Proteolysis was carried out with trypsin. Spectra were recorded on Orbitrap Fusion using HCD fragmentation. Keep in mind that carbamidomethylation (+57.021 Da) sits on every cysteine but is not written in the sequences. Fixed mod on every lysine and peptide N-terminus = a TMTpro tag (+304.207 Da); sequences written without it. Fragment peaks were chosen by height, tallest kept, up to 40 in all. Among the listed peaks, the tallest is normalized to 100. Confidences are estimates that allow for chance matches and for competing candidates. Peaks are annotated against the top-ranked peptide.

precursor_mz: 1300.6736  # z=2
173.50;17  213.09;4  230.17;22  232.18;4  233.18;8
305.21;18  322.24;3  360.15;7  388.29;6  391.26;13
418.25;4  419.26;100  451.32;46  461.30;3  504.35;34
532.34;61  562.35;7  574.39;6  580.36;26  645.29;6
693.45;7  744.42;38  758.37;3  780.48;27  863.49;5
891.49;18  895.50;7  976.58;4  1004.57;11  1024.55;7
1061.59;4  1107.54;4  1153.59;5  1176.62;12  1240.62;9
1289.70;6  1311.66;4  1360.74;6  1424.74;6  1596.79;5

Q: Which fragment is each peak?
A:
451.32	y1
580.36	y2
693.45	y3
780.48	y4
895.50	y5
1024.55	y6
1153.59	y7
1240.62	y8
1311.66	y9
1424.74	y10
1596.79	y12
419.26	b1
532.34	b2
744.42	b4
891.49	b5
1004.57	b6
1061.59	b7
1176.62	b8
1289.70	b9
1360.74	b10
562.35	y2-H2O
391.26	a1
504.35	a2
863.49	a5
976.58	a6
213.09	internal PD
360.15	internal PDF
645.29	internal PDFLGD
305.21	intact tag

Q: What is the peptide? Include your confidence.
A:
* NLPDFLGDLASEEDSIEK (confidence 90%)